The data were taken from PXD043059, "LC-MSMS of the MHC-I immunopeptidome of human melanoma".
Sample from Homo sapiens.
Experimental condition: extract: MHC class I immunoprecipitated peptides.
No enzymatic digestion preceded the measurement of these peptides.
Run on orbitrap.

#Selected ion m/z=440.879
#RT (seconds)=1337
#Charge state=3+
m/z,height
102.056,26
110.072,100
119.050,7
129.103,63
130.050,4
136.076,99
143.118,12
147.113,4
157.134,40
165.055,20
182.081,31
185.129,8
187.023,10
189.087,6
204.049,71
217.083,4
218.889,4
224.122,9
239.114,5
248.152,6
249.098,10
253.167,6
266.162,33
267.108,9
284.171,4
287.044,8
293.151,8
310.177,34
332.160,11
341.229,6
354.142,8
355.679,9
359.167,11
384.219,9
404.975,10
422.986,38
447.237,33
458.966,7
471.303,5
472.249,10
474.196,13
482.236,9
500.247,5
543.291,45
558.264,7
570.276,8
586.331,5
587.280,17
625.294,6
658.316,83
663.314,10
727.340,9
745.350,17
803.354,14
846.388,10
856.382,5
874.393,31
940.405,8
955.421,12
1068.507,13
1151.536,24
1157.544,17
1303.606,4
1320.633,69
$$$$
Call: ALRSDDSEHKY
ID confidence: firm, 99%
Molecular formula: C55H85N17O21; Explained intensity: 60%; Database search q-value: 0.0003; Taxon: Homo sapiens; Observed mass: 1319.615 Da; Residues the ladder does not order: S4-D5
Peak identities: 110.072: imm(H), 136.076: imm(Y), 658.316: b6, 543.291: b5, 157.134: a2, 310.177: y2, 266.162: HK internal, 447.237: y3, 182.081: y1, 874.393: b8, 102.056: imm(E), 745.350: b7, 474.196: RSDD internal, 332.160: y5++, 359.167: RSD internal, 249.098: EH-H2O internal, 663.314: y5, 472.249: LRSD internal, 267.108: EH internal, 727.340: b7-H2O, 482.236: SEHK internal, 224.122: y3++, 185.129: b2, 570.276: b10++, 293.151: y2-NH3, 354.142: SEH internal, 558.264: y4-H2O, 341.229: b3, 189.087: SE-CO internal, 625.294: y10++, 856.382: b8-H2O, 239.114: EH-CO internal, 217.083: SE internal